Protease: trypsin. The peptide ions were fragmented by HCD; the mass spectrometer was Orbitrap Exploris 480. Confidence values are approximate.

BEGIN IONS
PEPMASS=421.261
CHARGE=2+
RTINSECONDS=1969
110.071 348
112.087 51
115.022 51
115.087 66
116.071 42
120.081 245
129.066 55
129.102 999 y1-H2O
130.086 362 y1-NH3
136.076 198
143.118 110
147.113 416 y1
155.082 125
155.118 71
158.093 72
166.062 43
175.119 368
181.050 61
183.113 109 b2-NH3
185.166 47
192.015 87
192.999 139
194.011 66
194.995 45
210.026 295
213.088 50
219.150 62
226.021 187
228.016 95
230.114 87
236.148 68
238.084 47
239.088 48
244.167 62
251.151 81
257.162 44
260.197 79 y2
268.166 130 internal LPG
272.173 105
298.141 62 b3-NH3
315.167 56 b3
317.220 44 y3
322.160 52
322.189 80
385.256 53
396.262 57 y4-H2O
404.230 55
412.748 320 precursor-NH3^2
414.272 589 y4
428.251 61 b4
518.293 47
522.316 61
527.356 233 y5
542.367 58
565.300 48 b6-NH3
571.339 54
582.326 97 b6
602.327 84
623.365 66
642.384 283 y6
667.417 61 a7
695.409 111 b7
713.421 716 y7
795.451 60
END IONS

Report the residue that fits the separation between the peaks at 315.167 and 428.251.
The match is leucine or isoleucine (L/I): gap 113.084, residue mass 113.084.

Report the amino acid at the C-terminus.
Lysine (K)

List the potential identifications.
KADLPGLK
Reliability: 90%
Not ruled out: KADIPGLK, probability 5%
The sequence fits with Ile and with Leu.

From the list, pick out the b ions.
b3, b4, b6 and b7.

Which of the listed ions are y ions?
y1, y2, y3, y4, y5, y6 and y7.

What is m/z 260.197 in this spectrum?
The ion y2 gives the peak at m/z 260.197; it corresponds to the last 2 residues (LK), charge 1+.